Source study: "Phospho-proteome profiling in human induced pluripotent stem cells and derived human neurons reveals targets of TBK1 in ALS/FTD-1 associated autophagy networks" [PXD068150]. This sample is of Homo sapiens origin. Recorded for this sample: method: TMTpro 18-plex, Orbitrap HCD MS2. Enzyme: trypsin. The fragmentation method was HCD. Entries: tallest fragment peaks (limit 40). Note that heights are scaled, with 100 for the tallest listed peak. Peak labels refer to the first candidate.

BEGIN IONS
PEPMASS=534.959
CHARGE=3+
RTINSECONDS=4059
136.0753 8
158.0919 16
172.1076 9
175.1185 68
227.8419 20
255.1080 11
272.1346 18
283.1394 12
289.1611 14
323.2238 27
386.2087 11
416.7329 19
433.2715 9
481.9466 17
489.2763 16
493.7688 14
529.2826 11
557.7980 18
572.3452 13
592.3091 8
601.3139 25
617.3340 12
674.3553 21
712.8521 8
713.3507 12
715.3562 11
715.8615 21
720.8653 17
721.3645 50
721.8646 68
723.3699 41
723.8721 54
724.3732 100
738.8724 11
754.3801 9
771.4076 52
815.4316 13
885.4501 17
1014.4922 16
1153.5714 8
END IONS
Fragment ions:
175.12 → y1 +R
289.16 → y2 +N
489.28 → y4 +SL
617.33 → y5 +Q
674.36 → y6 +G
771.41 → y7 +P
386.21 → y7^2
885.45 → y8 +N
1014.49 → y9 +E
433.27 → b1 +(tmtpro)-Q
416.73 → b4^2 +REN
493.77 → b6^2 +PG
557.80 → b7^2 +Q
601.31 → b8^2 +S
158.09 → y1-NH3
272.13 → y2-NH3
754.38 → y7-NH3
1153.57 → y10-NH3
572.35 → b2-NH3
815.43 → b4-NH3
592.31 → b8-H2O^2
529.28 → precursor-NH3^3
283.14 → int. PGQ
First choice: (tmtpro)-QRENPGQSLNR, very high, 99%
Modifications: a TMTpro tag on the N-terminus; Calculated mass: 1601.8559 Da; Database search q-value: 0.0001; Neutral mass: 1601.855 Da; Residues the ladder does not order: none